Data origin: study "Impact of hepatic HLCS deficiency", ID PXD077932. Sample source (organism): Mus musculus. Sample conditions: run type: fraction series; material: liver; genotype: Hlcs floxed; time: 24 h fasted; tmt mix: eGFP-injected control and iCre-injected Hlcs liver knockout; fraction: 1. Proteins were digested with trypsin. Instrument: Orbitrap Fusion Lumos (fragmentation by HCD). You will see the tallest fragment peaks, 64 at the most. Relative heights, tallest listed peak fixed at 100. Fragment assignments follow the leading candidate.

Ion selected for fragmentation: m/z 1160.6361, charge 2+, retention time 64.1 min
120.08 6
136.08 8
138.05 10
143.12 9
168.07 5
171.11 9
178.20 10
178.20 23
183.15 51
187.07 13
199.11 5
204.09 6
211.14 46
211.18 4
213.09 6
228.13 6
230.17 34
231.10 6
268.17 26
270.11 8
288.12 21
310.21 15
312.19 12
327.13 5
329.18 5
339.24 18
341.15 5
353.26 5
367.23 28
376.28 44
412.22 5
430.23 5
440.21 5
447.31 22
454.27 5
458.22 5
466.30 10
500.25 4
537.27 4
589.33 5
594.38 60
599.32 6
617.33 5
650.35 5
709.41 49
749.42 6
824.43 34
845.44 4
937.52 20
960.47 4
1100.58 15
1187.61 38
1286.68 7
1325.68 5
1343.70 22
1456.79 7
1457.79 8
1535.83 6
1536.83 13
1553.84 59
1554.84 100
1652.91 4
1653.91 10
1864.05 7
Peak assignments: 376.28 [y1] | 447.31 [y2] | 594.38 [y3] | 709.41 [y4] | 824.43 [y5] | 937.52 [y6] | 1100.58 [y7] | 1187.61 [y8] | 1286.68 [y9] | 1343.70 [y10] | 1456.79 [y11] | 1553.84 [y12] | 1652.91 [y13] | 171.11 [b2] | 228.13 [b3] | 458.22 [b5] | 1325.68 [y10-H2O] | 1535.83 [y12-H2O] | 440.21 [b5-H2O] | 537.27 [b6-H2O] | 650.35 [b7-H2O] | 749.42 [b8-H2O] | 143.12 [a2] | 430.23 [a5] | 183.15 [int(PI-CO)] | 187.07 [int(GE)] | 199.11 [int(TP)] | 211.14 [int(PI)] | 213.09 [int(ET-H2O)] | 231.10 [int(ET)] | 268.17 [int(PLG)] | 270.11 [int(GET-H2O)] | 288.12 [int(GET)] | 310.21 [int(PIV)] | 312.19 [int(TPI)] | 367.23 [int(VPLG)] | 454.27 [int(PLGVS)] | 617.33 [int(PLGVSY)] | 120.08 [immonium F] | 136.08 [immonium Y] | 230.17 [whole tag] | 1457.79 [y11 M+1] | 1554.84 [y12 M+1]
Leading candidate: GIGETPIVPLGVSYIDDFAK[TMT6plex] [99%]
Chemical formula: C105[13C]4H171N22[15N]O32
Calculated monoisotopic mass: 2319.2565 Da
Precursor mass error: +0.5 ppm
Explained intensity: 84%
Backbone bonds with an ion: 16 of 19
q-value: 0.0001